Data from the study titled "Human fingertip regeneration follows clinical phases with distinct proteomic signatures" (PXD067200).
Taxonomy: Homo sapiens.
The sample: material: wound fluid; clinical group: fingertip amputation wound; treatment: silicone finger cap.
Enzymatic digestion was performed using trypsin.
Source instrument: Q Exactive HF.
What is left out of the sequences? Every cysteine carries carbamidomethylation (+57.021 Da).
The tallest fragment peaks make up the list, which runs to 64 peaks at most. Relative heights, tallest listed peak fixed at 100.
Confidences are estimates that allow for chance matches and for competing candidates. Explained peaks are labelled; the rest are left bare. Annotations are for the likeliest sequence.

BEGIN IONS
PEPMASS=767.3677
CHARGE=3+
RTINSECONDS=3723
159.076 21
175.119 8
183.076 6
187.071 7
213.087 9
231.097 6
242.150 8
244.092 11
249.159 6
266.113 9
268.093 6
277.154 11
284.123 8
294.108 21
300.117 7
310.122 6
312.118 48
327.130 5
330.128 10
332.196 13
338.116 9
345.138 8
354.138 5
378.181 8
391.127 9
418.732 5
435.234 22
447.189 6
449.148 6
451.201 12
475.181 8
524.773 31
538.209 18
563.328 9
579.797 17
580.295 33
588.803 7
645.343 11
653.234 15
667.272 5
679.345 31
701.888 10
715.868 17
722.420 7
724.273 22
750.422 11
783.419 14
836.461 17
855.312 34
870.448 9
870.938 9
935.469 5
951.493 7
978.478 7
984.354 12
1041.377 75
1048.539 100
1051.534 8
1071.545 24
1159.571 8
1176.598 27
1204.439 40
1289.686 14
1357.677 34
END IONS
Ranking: unidentified